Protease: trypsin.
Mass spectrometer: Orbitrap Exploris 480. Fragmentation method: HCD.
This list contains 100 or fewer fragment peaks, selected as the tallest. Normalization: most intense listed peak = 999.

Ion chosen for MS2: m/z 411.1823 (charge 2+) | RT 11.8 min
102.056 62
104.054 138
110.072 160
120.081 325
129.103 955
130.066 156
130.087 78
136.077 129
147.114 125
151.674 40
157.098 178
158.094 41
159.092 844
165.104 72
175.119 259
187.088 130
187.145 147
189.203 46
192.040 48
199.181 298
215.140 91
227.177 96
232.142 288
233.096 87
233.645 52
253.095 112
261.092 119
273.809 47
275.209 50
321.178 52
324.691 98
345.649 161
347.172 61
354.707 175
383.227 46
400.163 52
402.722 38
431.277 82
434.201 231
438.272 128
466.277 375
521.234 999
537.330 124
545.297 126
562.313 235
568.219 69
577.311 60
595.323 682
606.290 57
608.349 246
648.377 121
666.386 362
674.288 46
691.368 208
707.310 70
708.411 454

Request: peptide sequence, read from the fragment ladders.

The neutral mass is 820.350 Da for the 2+ precursor at m/z 411.1823.

y series, read from the C-terminus, starting from water plus a proton (19.018):
y1 175.119: +156.101 = R
y2 232.142: +57.023 = G
y3 347.172: +115.030 = D
y4 434.201: +87.029 = S
y5 521.234: +87.033 = S
y6 707.310: +186.076 = W
MH+ exceeds the last y ion by 114.05, corresponding to perhaps N, or G + G

Putting the steps together: [114.05 Da]WSSDGR. This is not a full sequence.

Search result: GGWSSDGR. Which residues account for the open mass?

GG weighs 114.043, for the gap of 114.05.
The peptide's calculated mass is 820.346 Da.

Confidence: 99%
Marked peaks: 158.094 -> y_1-17 | 159.092 -> imm. W | 175.119 -> y_1 | 232.142 -> y_2 | 345.649 -> y_6-17^2 | 347.172 -> y_3 | 434.201 -> y_4 | 521.234 -> y_5 | 707.310 -> y_6